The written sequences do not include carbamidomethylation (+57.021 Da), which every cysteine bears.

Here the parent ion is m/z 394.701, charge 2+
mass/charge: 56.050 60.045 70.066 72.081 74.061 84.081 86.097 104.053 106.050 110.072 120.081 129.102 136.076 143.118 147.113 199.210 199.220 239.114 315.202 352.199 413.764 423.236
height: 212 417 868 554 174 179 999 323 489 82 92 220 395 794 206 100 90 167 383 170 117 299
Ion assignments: immonium L/I = 86.097 | immonium P = 70.066 | y(1) = 106.050 | immonium S = 60.045 | immonium Y = 136.076 | b(4) = 423.236 | a(1) = 74.061 | b(3) = 352.199 | b(2) = 239.114 | immonium H = 110.072
Putative peptide: THLAPYS (probable, 95%)
Intensity explained: 55%
Species: Homo sapiens
Neutral mass: 787.387 Da
Residues the ladder does not order: T1-H2, P5-Y6

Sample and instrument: The sample material stems from Homo sapiens. Neutrophils in RPMI with 2% AB serum stimulated 4 h; NETs released by micrococcal nuclease, captured on Strataclean beads, on-bead trypsin digestion; nanoLC C18 1 h gradient, Q Exactive HF positive DDA top-10 HCD, label-free quantification. Sample conditions: material: neutrophil extracellular trap proteins (nuclease-released); treatment: A23187 (calcium ionophore); dose: 3.8 µM; time: 4 h stimulation; medium: RPMI 1640 with 2% human AB serum. Proteolysis: trypsin.